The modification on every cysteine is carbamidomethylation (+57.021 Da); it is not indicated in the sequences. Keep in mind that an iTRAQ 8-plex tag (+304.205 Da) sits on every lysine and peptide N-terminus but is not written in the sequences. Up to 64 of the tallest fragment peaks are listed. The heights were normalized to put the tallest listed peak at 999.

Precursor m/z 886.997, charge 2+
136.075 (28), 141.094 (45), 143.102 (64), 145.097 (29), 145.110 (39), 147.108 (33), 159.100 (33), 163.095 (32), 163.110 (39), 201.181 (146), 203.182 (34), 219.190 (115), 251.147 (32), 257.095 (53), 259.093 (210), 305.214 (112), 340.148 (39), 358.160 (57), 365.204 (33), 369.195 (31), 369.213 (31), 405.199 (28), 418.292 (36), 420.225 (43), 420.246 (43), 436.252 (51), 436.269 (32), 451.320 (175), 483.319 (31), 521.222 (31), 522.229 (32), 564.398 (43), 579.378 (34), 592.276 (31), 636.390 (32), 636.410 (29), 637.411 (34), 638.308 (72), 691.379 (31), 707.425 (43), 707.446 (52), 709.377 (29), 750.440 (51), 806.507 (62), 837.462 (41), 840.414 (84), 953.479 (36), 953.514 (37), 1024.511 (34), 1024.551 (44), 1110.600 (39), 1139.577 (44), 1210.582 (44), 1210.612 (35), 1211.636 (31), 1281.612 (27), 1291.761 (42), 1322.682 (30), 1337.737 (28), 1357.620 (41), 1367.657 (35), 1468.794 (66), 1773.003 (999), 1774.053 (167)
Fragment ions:
cleaved tag 305.214
b1 436.252
y1 451.320
y2 564.398
b3 638.308
b9 1322.682
y9 1337.737
Call: MSN(+0.98)DTLELLK (prob. 35%)
Observed mass: 1771.979 Da

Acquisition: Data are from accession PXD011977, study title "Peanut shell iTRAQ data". Origin (species): Arachis hypogaea. The sample: run type: fraction series; material: shell; extract: high-pH reversed-phase peptide fraction; itraq channels: mixed treatment conditions. The sample was digested using trypsin. Tandem mass spectra were obtained on TripleTOF 5600.